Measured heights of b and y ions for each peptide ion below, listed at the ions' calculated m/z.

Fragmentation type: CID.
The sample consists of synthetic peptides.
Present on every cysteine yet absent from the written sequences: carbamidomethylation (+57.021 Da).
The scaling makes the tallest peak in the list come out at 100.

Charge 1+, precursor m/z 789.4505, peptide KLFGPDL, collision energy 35
| 242.186 | 2 | b_2
| 247.129 | 1 | y_2
| 344.182 | 43 | y_3
| 389.255 | 16 | b_3
| 401.203 | 32 | y_4
| 446.276 | 26 | b_4
| 543.329 | 3 | b_5
| 548.271 | 85 | y_5
| 658.356 | 100 | b_6
| 661.356 | 48 | y_6

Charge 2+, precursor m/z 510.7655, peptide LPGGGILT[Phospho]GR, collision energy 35
| 175.119 | 3 | y_1
| 211.144 | 13 | b_2
| 232.140 | 15 | y_2
| 268.166 | 2 | b_3
| 325.187 | 2 | b_4
| 382.208 | 5 | b_5
| 405.697 | 100 | y_8++
| 413.154 | 3 | y_3
| 454.223 | 83 | y_9++
| 495.293 | 13 | b_6
| 526.238 | 6 | y_4
| 608.377 | 4 | b_7
| 639.323 | 2 | y_5
| 696.344 | 3 | y_6
| 753.365 | 3 | y_7
| 810.387 | 17 | y_8
| 846.412 | 2 | b_9
| 907.440 | 3 | y_9

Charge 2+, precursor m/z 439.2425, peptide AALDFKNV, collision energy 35
| 143.081 | 20 | b_2
| 232.129 | 6 | y_2
| 256.166 | 26 | b_3
| 360.224 | 15 | y_3
| 368.205 | 100 | y_6++
| 371.193 | 32 | b_4
| 380.703 | 17 | b_7++
| 403.724 | 6 | y_7++
| 507.293 | 45 | y_4
| 518.261 | 14 | b_5
| 622.320 | 92 | y_5
| 646.356 | 11 | b_6
| 735.404 | 100 | y_6
| 760.399 | 30 | b_7
| 806.441 | 5 | y_7

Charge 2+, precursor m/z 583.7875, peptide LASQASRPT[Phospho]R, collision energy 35
| 175.119 | 13 | y_1
| 185.128 | 5 | b_2
| 272.160 | 10 | b_3
| 348.663 | 15 | y_5++
| 356.133 | 11 | y_2
| 384.182 | 3 | y_6++
| 400.219 | 4 | b_4
| 406.225 | 5 | b_8++
| 453.186 | 27 | y_3
| 471.256 | 44 | b_5
| 491.727 | 63 | y_8++
| 527.245 | 24 | y_9++
| 558.288 | 52 | b_6
| 609.287 | 37 | y_4
| 696.319 | 38 | y_5
| 714.389 | 100 | b_7
| 767.356 | 44 | y_6
| 811.442 | 17 | b_8
| 895.415 | 16 | y_7
| 982.447 | 3 | y_8
| 992.456 | 9 | b_9
| 1053.484 | 6 | y_9

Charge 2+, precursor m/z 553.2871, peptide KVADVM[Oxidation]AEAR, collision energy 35
| 175.119 | 7 | y_1
| 228.171 | 7 | b_2
| 246.156 | 34 | y_2
| 299.208 | 4 | b_3
| 330.673 | 2 | b_6++
| 346.673 | 2 | y_6++
| 375.199 | 3 | y_3
| 404.187 | 3 | y_7++
| 414.235 | 26 | b_4
| 430.713 | 4 | b_8++
| 439.705 | 8 | y_8++
| 446.236 | 10 | y_4
| 466.231 | 1 | b_9++
| 489.240 | 8 | y_9++
| 513.303 | 18 | b_5
| 593.271 | 23 | y_5
| 660.339 | 3 | b_6
| 692.340 | 48 | y_6
| 731.376 | 3 | b_7
| 807.367 | 23 | y_7
| 860.418 | 43 | b_8
| 878.404 | 100 | y_8
| 931.455 | 6 | b_9
| 977.472 | 57 | y_9

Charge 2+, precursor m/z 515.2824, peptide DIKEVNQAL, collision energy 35
| 203.139 | 13 | y_2
| 229.118 | 11 | b_2
| 331.198 | 5 | y_3
| 350.187 | 3 | b_6++
| 357.213 | 10 | b_3
| 401.227 | 4 | y_7++
| 414.217 | 23 | b_7++
| 445.241 | 52 | y_4
| 449.735 | 100 | b_8++
| 457.769 | 34 | y_8++
| 486.256 | 11 | b_4
| 544.309 | 2 | y_5
| 585.324 | 59 | b_5
| 673.352 | 13 | y_6
| 699.367 | 8 | b_6
| 801.446 | 35 | y_7
| 827.426 | 26 | b_7
| 898.463 | 20 | b_8

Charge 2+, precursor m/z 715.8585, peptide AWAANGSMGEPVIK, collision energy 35
| 258.124 | 15 | b_2
| 260.197 | 5 | y_2
| 329.161 | 16 | b_3
| 400.198 | 13 | b_4
| 456.318 | 100 | y_4
| 514.241 | 10 | b_5
| 516.263 | 2 | y_10++
| 551.782 | 2 | y_11++
| 571.262 | 6 | b_6
| 585.361 | 9 | y_5
| 587.300 | 21 | y_12++
| 642.382 | 60 | y_6
| 658.294 | 5 | b_7
| 680.340 | 4 | y_13++
| 773.423 | 36 | y_7
| 789.335 | 11 | b_8
| 846.356 | 4 | b_9
| 860.455 | 23 | y_8
| 917.476 | 49 | y_9
| 975.399 | 55 | b_10
| 1031.519 | 47 | y_10
| 1102.556 | 38 | y_11
| 1171.520 | 11 | b_12
| 1173.593 | 41 | y_12
| 1284.604 | 23 | b_13